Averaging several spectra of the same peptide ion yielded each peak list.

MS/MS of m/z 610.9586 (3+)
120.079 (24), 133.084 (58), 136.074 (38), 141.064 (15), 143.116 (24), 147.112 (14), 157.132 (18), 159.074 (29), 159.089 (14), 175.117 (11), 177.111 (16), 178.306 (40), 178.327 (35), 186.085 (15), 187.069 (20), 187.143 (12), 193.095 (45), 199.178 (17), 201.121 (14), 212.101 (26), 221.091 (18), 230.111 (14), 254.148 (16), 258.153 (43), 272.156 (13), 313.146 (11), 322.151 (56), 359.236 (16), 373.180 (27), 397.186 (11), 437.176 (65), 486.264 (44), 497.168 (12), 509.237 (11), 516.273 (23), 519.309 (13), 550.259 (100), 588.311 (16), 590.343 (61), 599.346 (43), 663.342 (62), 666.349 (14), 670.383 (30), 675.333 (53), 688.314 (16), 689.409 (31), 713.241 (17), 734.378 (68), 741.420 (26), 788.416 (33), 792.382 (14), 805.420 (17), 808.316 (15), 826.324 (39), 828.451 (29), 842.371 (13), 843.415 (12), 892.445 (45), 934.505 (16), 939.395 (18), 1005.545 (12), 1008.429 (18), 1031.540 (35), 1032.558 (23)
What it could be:
  GYEM(ox)SELLSAALLDM(ox)R (near certain, 99%)
Modified residues: oxidation on M4 and oxidation on M15; Monoisotopic mass: 1829.8539 Da; Protein match: Dipeptidyl carboxypeptidase (dcp, P24171); Residues: 545-560; Protein's organism: Escherichia coli; Residues the ladder does not order: G1-Y2, E3-M4, S5-E6
Interpreted peaks:
136.07 → imm(Y)
175.12 → y1
193.10 → a2
212.10 → int SAA-H2O
221.09 → b2
230.11 → int SAA
254.15 → int LSA-H2O
258.15 → y2-CH4SO
272.16 → int LSA
322.15 → y2
373.18 → y3-CH4SO
437.18 → y3
486.26 → y4-CH4SO
497.17 → b4
550.26 → y4
599.35 → y5-CH4SO
663.34 → y5
670.38 → y6-CH4SO
713.24 → b6
734.38 → y6
741.42 → y7-CH4SO
805.42 → y7
808.32 → b7-H2O
826.32 → b7
828.45 → y8-CH4SO
892.45 → y8
939.40 → b8
1005.55 → y9
1008.43 → b9-H2O

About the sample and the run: Taxonomy: Escherichia coli. Frag. method: HCD.